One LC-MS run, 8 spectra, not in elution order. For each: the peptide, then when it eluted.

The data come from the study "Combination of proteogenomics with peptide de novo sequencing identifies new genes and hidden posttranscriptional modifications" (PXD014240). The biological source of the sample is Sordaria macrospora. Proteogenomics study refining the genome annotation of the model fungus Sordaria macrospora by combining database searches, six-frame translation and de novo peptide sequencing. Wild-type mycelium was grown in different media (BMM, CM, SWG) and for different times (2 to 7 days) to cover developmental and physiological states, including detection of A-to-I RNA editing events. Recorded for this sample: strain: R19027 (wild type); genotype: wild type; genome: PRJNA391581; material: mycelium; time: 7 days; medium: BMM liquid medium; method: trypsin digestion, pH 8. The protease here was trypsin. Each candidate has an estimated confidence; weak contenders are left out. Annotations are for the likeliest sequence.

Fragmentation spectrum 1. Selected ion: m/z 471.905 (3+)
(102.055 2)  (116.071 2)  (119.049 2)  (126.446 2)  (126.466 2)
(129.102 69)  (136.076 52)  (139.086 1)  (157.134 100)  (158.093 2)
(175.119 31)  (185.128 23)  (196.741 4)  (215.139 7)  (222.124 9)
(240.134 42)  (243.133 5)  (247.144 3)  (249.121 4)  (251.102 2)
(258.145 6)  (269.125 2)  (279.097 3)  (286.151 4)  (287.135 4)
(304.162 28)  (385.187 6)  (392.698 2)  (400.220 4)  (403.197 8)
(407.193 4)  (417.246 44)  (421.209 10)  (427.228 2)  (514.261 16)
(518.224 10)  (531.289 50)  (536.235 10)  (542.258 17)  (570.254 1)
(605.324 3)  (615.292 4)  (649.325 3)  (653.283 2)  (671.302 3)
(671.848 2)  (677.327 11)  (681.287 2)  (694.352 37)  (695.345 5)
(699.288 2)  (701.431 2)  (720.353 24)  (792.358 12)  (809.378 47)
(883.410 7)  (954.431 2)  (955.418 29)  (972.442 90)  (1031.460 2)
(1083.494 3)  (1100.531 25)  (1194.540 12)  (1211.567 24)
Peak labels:
175.12 → y1
304.16 → y2
417.25 → y3
531.29 → y4
694.35 → y5
809.38 → y6
972.44 → y7
1100.53 → y8
615.29 → y9++
185.13 → b2
605.32 → b5
720.35 → b6
158.09 → y1-NH3
286.15 → y2-H2O
287.14 → y2-NH3
400.22 → y3-NH3
514.26 → y4-NH3
677.33 → y5-NH3
792.36 → y6-NH3
954.43 → y7-H2O
955.42 → y7-NH3
542.26 → y8-NH3++
1211.57 → y9-H2O
157.13 → a2
215.14 → internal LE-CO
240.13 → internal EK-H2O
243.13 → internal LE
251.10 → internal YD-CO
258.15 → internal EK
279.10 → internal YD
403.20 → internal EKY-H2O
407.19 → internal KYD
421.21 → internal EKY
536.24 → internal EKYD
570.25 → internal KYDY
102.06 → E immonium
136.08 → Y immonium
Match: ALEKYDYNLER (prob. 99%)
Retention time: 26.7 min

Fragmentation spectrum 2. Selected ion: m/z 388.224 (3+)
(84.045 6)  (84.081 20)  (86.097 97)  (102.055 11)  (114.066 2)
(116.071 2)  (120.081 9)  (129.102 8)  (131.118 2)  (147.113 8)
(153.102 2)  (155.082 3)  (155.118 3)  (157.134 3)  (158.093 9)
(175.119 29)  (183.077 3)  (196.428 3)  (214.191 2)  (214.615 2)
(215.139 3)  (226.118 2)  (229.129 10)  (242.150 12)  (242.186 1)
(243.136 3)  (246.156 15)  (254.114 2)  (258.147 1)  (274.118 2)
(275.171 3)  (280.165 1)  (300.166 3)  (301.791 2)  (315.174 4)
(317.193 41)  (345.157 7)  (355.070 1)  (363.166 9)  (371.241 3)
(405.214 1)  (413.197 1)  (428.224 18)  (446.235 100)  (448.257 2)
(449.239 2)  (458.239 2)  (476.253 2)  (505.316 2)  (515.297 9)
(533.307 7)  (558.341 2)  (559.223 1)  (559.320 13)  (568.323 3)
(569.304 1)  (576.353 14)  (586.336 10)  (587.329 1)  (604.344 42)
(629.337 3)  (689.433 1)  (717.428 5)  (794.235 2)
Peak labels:
175.12 → y1
246.16 → y2
317.19 → y3
446.24 → y4
559.32 → y5
280.17 → y5++
242.19 → b2
533.31 → b5
604.34 → b6
717.43 → b7
158.09 → y1-NH3
229.13 → y2-NH3
300.17 → y3-NH3
428.22 → y4-H2O
214.62 → y4-H2O++
371.24 → b3-H2O
515.30 → b5-H2O
586.34 → b6-H2O
214.19 → a2
505.32 → a5
576.35 → a6
689.43 → a7
215.14 → internal IE-CO
243.14 → internal IE
363.17 → internal FGSA
405.21 → internal LFGS
84.05 → E-H2O immonium
84.08 → K-NH3 immonium
86.10 → L/I immonium
102.06 → E immonium
120.08 → F immonium
Match: KLFGSAIEAAR (prob. 99%)
Retention time: 26.9 min

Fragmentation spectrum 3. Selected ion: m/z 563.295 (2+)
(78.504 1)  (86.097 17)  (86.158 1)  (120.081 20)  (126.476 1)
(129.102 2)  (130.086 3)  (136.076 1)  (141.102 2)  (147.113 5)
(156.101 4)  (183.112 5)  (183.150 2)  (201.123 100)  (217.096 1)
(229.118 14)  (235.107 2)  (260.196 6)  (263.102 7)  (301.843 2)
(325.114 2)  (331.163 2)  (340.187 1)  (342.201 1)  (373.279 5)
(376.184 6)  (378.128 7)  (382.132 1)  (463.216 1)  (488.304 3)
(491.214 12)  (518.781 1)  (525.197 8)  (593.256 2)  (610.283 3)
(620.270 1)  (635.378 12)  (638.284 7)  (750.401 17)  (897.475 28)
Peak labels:
147.11 → y1
260.20 → y2
373.28 → y3
488.30 → y4
635.38 → y5
750.40 → y6
897.48 → y7
229.12 → b2
376.18 → b3
491.21 → b4
638.28 → b5
129.10 → y1-H2O
130.09 → y1-NH3
620.27 → b5-H2O
201.12 → a2
463.22 → a4
610.28 → a5
235.11 → internal FD-CO
263.10 → internal FD
342.20 → internal DLI
378.13 → internal DFD
525.20 → internal FDFD
86.10 → L/I immonium
120.08 → F immonium
Match: DIFDFDLIK (prob. 99%)
Retention time: 93.5 min

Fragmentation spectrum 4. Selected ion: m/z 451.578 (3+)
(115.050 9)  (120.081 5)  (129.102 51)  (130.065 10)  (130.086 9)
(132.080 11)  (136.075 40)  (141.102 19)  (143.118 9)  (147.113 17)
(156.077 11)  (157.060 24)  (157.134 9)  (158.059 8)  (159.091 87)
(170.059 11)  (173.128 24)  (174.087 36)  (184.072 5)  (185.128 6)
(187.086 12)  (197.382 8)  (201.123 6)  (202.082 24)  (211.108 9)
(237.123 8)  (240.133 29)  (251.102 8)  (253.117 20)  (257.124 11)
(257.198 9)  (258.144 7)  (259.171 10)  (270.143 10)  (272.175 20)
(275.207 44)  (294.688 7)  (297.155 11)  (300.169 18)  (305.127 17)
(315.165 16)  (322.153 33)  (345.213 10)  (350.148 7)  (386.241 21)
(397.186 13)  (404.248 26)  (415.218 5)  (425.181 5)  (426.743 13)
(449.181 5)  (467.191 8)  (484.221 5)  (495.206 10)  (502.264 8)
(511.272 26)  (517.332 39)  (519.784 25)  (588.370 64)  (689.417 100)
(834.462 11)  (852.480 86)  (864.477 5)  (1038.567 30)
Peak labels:
147.11 → y1
275.21 → y2
404.25 → y3
517.33 → y4
259.17 → y4++
588.37 → y5
294.69 → y5++
689.42 → y6
345.21 → y6++
852.48 → y7
426.74 → y7++
1038.57 → y8
519.78 → y8++
202.08 → b2
315.17 → b3
129.10 → y1-H2O
130.09 → y1-NH3
257.20 → y2-H2O
386.24 → y3-H2O
834.46 → y7-H2O
511.27 → y8-NH3++
184.07 → b2-H2O
297.16 → b3-H2O
484.22 → b4-NH3
174.09 → a2
157.13 → internal AL-CO
173.13 → internal SL-CO
185.13 → internal AL
201.12 → internal SL
240.13 → internal EK-H2O
258.14 → internal EK
272.18 → internal LW-CO
300.17 → internal LW
322.15 → internal WY-CO
350.15 → internal WY
415.22 → internal TALE
136.08 → Y immonium
159.09 → W immonium
Match: NSLWYTALEKK (prob. 99%)
Retention time: 42.6 min

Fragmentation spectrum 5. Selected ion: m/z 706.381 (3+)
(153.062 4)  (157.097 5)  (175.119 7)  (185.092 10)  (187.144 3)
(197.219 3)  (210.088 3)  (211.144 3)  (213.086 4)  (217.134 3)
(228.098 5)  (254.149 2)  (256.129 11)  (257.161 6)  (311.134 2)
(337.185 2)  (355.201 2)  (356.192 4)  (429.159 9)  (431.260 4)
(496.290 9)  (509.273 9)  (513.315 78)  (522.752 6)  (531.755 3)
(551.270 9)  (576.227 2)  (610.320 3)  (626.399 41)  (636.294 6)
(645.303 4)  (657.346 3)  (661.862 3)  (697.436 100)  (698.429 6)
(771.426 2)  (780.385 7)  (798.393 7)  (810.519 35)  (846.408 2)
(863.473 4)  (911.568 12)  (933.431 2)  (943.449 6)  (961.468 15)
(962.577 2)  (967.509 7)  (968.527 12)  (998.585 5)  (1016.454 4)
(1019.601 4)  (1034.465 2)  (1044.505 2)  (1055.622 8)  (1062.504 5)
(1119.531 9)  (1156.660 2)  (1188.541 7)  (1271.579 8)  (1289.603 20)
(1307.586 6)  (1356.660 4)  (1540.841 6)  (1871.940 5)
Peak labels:
175.12 → y1
513.32 → y4
257.16 → y4++
626.40 → y5
697.44 → y6
810.52 → y7
911.57 → y8
1055.62 → y10
1156.66 → y11
185.09 → b2
256.13 → b3
509.27 → b6
610.32 → b7
798.39 → b9
961.47 → b10
1062.50 → b11
1119.53 → b12
496.29 → y4-NH3
780.39 → b9-H2O
943.45 → b10-H2O
1044.51 → b11-H2O
1289.60 → b14-H2O
157.10 → a2
211.14 → internal LP
254.15 → internal PGV
355.20 → internal PGVT
Match: SPAPGVTSTYTGSTIALPIQR (prob. 99%)
Retention time: 64.6 min

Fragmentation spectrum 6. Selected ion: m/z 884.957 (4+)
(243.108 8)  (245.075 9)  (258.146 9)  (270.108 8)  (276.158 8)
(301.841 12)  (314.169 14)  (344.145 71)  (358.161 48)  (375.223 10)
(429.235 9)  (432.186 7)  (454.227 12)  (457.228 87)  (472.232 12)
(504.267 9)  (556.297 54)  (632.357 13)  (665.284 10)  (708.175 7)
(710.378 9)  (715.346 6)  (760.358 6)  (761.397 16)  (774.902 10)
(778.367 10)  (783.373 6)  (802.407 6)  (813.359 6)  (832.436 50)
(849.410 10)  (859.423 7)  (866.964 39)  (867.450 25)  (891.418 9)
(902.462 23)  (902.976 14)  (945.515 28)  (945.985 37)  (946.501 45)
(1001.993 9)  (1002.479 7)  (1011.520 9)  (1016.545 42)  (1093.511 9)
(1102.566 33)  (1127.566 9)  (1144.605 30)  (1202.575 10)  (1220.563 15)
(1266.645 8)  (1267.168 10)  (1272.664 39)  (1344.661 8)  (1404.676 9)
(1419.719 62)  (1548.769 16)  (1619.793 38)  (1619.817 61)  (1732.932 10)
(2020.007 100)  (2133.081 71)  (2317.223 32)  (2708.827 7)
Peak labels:
276.16 → y2
375.22 → y3
504.27 → y4
632.36 → y5
761.40 → y6
832.44 → y7
945.52 → y8
1016.55 → y9
1144.61 → y10
1272.66 → y11
1419.72 → y12
710.38 → y12++
1548.77 → y13
774.90 → y13++
1619.82 → y14
1732.93 → y15
866.96 → y15++
902.46 → y16++
945.99 → y17++
2020.01 → y18
2133.08 → y19
1102.57 → y20++
2317.22 → y21
1266.65 → y23++
946.50 → y26+++
344.15 → b3
457.23 → b4
556.30 → b5
1220.56 → b12
1404.68 → b14
258.15 → y2-H2O
1127.57 → y10-NH3
1001.99 → y18-NH3++
783.37 → b8-H2O
1202.58 → b12-H2O
245.08 → internal DE
314.17 → internal ALE
358.16 → internal DEL
Match: VDELVGSTGFSQLALESAIAEFQQALAEKEVEK (prob. 99%)
Retention time: 116.5 min

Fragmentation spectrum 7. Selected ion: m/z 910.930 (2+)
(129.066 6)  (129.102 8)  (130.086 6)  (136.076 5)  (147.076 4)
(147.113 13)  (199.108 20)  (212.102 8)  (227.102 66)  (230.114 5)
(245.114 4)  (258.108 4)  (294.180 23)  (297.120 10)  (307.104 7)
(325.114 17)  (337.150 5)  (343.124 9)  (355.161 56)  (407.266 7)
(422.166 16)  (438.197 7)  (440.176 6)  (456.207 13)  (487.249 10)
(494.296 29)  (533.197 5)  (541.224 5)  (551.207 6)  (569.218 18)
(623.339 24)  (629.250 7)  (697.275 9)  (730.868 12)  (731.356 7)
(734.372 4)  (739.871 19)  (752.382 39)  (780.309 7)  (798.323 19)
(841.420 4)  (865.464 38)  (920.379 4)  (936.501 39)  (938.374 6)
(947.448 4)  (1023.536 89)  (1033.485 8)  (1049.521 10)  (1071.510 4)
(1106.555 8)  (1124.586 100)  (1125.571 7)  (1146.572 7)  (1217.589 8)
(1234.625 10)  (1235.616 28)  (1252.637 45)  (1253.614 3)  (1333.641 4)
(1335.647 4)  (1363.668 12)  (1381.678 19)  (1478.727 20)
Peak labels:
147.11 → y1
294.18 → y2
407.27 → y3
494.30 → y4
623.34 → y5
752.38 → y6
865.46 → y7
936.50 → y8
1023.54 → y9
1124.59 → y10
1252.64 → y11
1381.68 → y12
1478.73 → y13
739.87 → y13++
343.12 → b4
440.18 → b5
569.22 → b6
697.28 → b7
798.32 → b8
129.10 → y1-H2O
130.09 → y1-NH3
734.37 → y6-H2O
1234.63 → y11-H2O
1235.62 → y11-NH3
1363.67 → y12-H2O
730.87 → y13-H2O++
731.36 → y13-NH3++
325.11 → b4-H2O
422.17 → b5-H2O
551.21 → b6-H2O
780.31 → b8-H2O
938.37 → b10-H2O
541.22 → a6
199.11 → internal PE-CO
212.10 → internal QT-H2O
227.10 → internal PE
230.11 → internal QT
258.11 → internal EQ
337.15 → internal PEQ-H2O
355.16 → internal PEQ
456.21 → internal PEQT
Match: (pyro)-QGSSPEQTSALEESLFK (prob. 99%)
Retention time: 76.1 min

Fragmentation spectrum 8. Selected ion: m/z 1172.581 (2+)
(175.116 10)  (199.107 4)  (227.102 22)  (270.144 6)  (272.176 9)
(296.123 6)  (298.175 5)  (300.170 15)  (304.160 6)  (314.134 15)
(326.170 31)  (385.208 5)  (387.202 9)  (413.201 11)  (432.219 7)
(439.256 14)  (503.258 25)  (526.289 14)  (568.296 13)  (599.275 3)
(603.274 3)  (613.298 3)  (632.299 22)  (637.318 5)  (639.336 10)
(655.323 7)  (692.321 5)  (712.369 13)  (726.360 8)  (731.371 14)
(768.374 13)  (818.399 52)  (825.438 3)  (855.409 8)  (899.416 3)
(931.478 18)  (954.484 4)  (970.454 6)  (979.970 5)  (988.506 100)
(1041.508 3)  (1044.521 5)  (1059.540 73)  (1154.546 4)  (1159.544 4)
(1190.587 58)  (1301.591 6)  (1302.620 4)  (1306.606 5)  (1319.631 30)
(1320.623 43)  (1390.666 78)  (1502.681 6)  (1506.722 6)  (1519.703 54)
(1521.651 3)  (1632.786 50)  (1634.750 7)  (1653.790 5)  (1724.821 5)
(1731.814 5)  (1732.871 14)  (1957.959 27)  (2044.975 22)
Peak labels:
175.12 → y1
304.16 → y2
432.22 → y3
503.26 → y4
632.30 → y5
731.37 → y6
818.40 → y7
931.48 → y8
988.51 → y9
1059.54 → y10
1190.59 → y11
1319.63 → y12
1390.67 → y13
1519.70 → y14
1632.79 → y15
1957.96 → y18
2044.98 → y19
300.17 → b2
387.20 → b3
613.30 → b5
712.37 → b6
825.44 → b7
954.48 → b8
1301.59 → y12-H2O
1302.62 → y12-NH3
1502.68 → y14-NH3
272.18 → a2
199.11 → internal PE-CO
227.10 → internal PE
296.12 → internal SPE-H2O
314.13 → internal SPE
326.17 → internal PEV
413.20 → internal SPEV
439.26 → internal PEVL
568.30 → internal PEVLE
639.34 → internal PEVLEA
1320.62 → y12 iso1
Match: IWSPEVLEAEMAGLSVEAQER (prob. 99%)
Retention time: 96.4 min